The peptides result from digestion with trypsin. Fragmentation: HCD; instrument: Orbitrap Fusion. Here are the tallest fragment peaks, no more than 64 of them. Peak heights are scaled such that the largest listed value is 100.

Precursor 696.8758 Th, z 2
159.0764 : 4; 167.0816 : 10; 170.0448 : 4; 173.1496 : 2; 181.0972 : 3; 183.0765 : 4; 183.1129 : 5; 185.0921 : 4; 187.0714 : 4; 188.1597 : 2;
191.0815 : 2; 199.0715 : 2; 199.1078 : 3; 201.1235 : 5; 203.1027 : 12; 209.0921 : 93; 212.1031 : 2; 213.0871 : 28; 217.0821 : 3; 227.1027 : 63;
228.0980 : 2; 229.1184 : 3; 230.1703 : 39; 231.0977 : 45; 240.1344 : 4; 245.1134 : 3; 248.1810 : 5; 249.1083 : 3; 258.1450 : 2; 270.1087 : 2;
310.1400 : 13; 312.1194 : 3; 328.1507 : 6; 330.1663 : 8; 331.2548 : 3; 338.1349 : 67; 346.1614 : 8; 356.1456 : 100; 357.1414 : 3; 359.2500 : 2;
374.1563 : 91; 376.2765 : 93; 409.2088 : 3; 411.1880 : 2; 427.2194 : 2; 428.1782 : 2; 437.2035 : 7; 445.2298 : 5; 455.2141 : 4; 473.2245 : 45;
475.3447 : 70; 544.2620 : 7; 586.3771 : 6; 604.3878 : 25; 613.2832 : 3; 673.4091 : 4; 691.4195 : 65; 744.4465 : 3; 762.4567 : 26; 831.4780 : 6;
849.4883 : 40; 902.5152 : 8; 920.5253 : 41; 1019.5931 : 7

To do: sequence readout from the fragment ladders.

The neutral mass of the precursor (m/z 696.8758, 2+) is 1391.737 Da.

The y-ion series, read from the C-terminus, with a start of 19.018 (water plus a proton):
y1 376.2765: +357.2587 = K(+229.16)
y2 475.3447: +99.0682 = V
y3 604.3878: +129.0431 = E
y4 691.4195: +87.0317 = S
y5 762.4567: +71.0372 = A
y6 849.4883: +87.0316 = S
y7 920.5253: +71.0370 = A
y8 1019.5931: +99.0678 = V
Interval from the last y ion to the full peptide (MH+): 373.15 = a gap, not read here

b ladder (N-terminus first), start = proton (1.007):
b2 245.1134: +244.1061 = possibly F + P, or L/I + M, or M(+15.99) + P (order not shown)
b3 374.1563: +129.0429 = E
b4 473.2245: +99.0682 = V
b5 544.2620: +71.0375 = A

Sequence with mass gaps: [244.1061]EVASASEVK(+229.16).

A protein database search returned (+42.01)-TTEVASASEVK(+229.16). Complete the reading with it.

- (+42.01)-TT: calculated 244.106, observed 244.1061
Peptide mass: 1391.735 Da (calculated).

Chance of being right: 99%
Matched peaks:
- b3-H2O, 356.1456
- y1, 376.2765
- b3, 374.1563
- y2, 475.3447
- y4, 691.4195
- b2-H2O, 227.1027
- b4, 473.2245
- int(TE), 231.0977
- y7, 920.5253
- y6, 849.4883
- cleaved tag, 230.1703
- int(TE-H2O), 213.0871
- y5, 762.4567
- y3, 604.3878
- int(TE-CO), 203.1027
- a3, 346.1614
- y7-H2O, 902.5152
- int(TEV), 330.1663
- b5, 544.2620
- y8, 1019.5931
- y3-H2O, 586.3771
- y6-H2O, 831.4780
- int(EV-CO), 201.1235
- a4, 445.2298
- y4-H2O, 673.4091
- int(VAS-H2O), 240.1344
- b4-H2O, 455.2141
- int(AS), 159.0764
- y5-H2O, 744.4465
- b6-H2O, 613.2832
- int(EV), 229.1184
- int(SE), 217.0821
- b2, 245.1134
- y1-NH3, 359.2500
- int(VAS), 258.1450
- int(SE-H2O), 199.0715